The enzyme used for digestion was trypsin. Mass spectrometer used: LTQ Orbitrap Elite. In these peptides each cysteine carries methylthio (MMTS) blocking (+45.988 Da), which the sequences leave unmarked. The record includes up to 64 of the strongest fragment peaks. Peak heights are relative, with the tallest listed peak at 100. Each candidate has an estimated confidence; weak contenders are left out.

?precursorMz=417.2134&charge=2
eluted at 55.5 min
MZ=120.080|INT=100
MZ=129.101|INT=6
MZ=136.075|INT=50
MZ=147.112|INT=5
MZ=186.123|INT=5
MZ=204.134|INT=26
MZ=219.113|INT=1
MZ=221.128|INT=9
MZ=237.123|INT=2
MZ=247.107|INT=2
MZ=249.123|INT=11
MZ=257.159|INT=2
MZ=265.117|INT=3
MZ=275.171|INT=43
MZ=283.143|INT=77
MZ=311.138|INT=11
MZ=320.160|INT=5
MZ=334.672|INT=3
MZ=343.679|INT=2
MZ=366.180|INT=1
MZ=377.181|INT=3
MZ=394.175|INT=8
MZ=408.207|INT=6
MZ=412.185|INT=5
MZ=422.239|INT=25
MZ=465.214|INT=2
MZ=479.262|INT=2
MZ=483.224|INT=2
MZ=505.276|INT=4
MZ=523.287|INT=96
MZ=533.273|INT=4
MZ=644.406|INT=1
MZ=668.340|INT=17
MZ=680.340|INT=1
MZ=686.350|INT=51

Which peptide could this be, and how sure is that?
* FYTFAGK | 99%

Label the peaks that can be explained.
147.112 [y1]; 204.134 [y2]; 275.171 [y3]; 422.239 [y4]; 523.287 [y5]; 686.350 [y6]; 343.679 [y6(2+)]; 311.138 [b2]; 412.185 [b3]; 129.101 [y1-H2O]; 186.123 [y2-H2O]; 257.159 [y3-H2O]; 505.276 [y5-H2O]; 668.340 [y6-H2O]; 334.672 [y6-H2O(2+)]; 394.175 [b3-H2O]; 283.143 [a2]; 408.207 [precursor-H2O(2+)]; 219.113 [internal FA]; 221.128 [internal TF-CO]; 237.123 [internal YT-CO]; 247.107 [internal YT-H2O]; 249.123 [internal TF]; 265.117 [internal YT]; 320.160 [internal TFA]; 377.181 [internal TFAG]; 483.224 [internal YTFA]; 120.080 [imm F]; 136.075 [imm Y]

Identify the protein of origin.
Uncharacterized protein (POCTA_138.1.T0090058, A0A8S1SCR8, Paramecium octaurelia), residues 1085 to 1091; it is shared, with other genes numbering 1.

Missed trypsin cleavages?
None were missed.